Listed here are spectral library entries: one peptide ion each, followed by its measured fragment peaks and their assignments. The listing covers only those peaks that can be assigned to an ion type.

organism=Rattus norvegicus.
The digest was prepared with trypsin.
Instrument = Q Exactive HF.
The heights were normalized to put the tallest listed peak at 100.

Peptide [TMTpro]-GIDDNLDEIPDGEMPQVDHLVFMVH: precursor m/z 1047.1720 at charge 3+
<pre>
mz:110.071 int:24 = H immonium
mz:156.077 int:51 = y1
mz:245.077 int:11 = int DE
mz:255.145 int:11 = y2
mz:270.109 int:9 = int PDG
mz:399.151 int:22 = int PDGE
mz:475.320 int:21 = b2
mz:530.192 int:8 = int PDGEM
mz:590.347 int:25 = b3
mz:690.357 int:11 = int PQVDHL
mz:705.374 int:34 = b4
mz:819.417 int:78 = b5
mz:882.465 int:12 = y7
mz:932.501 int:32 = b6
mz:1030.502 int:14 = b7-NH3
mz:1148.576 int:12 = a8
mz:1176.571 int:100 = b8
mz:1261.662 int:9 = a9
mz:1289.655 int:44 = b9
mz:1321.673 int:42 = y11
mz:1452.712 int:8 = y12
mz:1850.857 int:30 = y16
</pre>
ID confidence: confident, 99%

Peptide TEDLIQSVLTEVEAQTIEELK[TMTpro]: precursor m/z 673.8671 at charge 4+
<pre>
mz:187.144 int:7 = int LT-CO
mz:197.128 int:9 = int LT-H2O
mz:200.103 int:4 = int AQ
mz:201.123 int:5 = int DL-CO
mz:203.103 int:15 = a2
mz:213.087 int:6 = b2-H2O
mz:215.139 int:9 = int LT
mz:229.118 int:10 = int DL
mz:231.098 int:22 = b2
mz:259.092 int:7 = int EE
mz:305.215 int:4 = whole tag
mz:346.124 int:28 = b3
mz:431.214 int:8 = a4
mz:441.198 int:5 = b4-H2O
mz:451.320 int:100 = y1
mz:459.209 int:24 = b4
mz:544.298 int:7 = a5
mz:554.282 int:8 = b5-H2O
mz:564.404 int:48 = y2
mz:572.293 int:16 = b5
mz:693.447 int:30 = y3
mz:700.352 int:8 = b6
mz:769.374 int:20 = b7-H2O
mz:787.383 int:11 = b7
mz:804.479 int:10 = y4-H2O
mz:822.489 int:54 = y4
mz:868.440 int:16 = b8-H2O
mz:886.451 int:8 = b8
mz:935.573 int:13 = y5
mz:999.536 int:4 = b9
mz:1036.621 int:12 = y6
mz:1211.615 int:4 = b11-H2O
</pre>
ID confidence: confident, 99%

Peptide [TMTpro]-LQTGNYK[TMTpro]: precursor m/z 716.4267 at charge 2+
<pre>
mz:136.076 int:12 = Y immonium
mz:305.215 int:36 = whole tag
mz:390.304 int:13 = a1
mz:418.299 int:34 = b1
mz:451.320 int:63 = y1
mz:546.357 int:23 = b2
mz:614.384 int:12 = y2
mz:619.410 int:100 = a3
mz:647.405 int:10 = b3
mz:707.917 int:7 = p-NH3++
mz:785.449 int:17 = y4
mz:818.468 int:16 = b5
mz:886.495 int:20 = y5
mz:953.541 int:7 = a6
mz:981.536 int:13 = b6
mz:997.530 int:9 = y6-NH3
mz:1014.555 int:18 = y6
</pre>
ID confidence: confident, 98%

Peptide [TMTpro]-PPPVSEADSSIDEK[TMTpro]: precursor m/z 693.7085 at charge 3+
<pre>
mz:189.087 int:5 = int SE-CO
mz:199.071 int:7 = int SE-H2O
mz:217.082 int:20 = int SE
mz:288.119 int:7 = int SEA
mz:305.215 int:17 = whole tag
mz:402.267 int:9 = b1
mz:403.146 int:12 = int SEAD
mz:451.320 int:35 = y1
mz:499.320 int:35 = b2
mz:562.352 int:7 = y2-H2O
mz:580.363 int:30 = y2
mz:596.373 int:35 = b3
mz:667.447 int:18 = a4
mz:677.379 int:6 = y3-H2O
mz:695.389 int:80 = y3
mz:695.441 int:100 = b4
mz:764.463 int:45 = b5-H2O
mz:782.473 int:36 = b5
mz:808.474 int:22 = y4
mz:893.505 int:22 = b6-H2O
mz:895.506 int:12 = y5
mz:911.516 int:25 = b6
mz:982.548 int:19 = b7
mz:1097.575 int:18 = b8
mz:1184.613 int:4 = b9
mz:1253.635 int:14 = b10-H2O
</pre>
ID confidence: confident, 99%

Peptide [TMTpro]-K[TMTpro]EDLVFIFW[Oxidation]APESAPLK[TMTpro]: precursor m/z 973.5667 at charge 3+
<pre>
mz:120.081 int:4 = F immonium
mz:227.102 int:4 = int PE
mz:314.135 int:4 = int PES
mz:385.172 int:4 = int APES
mz:451.320 int:16 = y1
mz:564.404 int:4 = y2
mz:661.457 int:65 = y3
mz:732.494 int:11 = y4
mz:737.516 int:3 = b1
mz:819.526 int:12 = y5
mz:866.559 int:3 = b2
mz:937.540 int:4 = b10++
mz:948.568 int:4 = y6
mz:981.586 int:24 = b3
mz:1027.611 int:3 = y7-H2O
mz:1045.621 int:49 = y7
mz:1094.670 int:22 = b4
mz:1116.659 int:7 = y8
mz:1165.743 int:8 = a5
mz:1193.738 int:57 = b5
mz:1300.721 int:12 = y9-H2O
mz:1312.812 int:13 = a6
mz:1340.807 int:100 = b6
mz:1425.896 int:8 = a7
mz:1453.891 int:63 = b7
mz:1572.966 int:6 = a8
mz:1600.958 int:27 = b8
mz:1803.033 int:17 = b9
</pre>
ID confidence: probable, 90%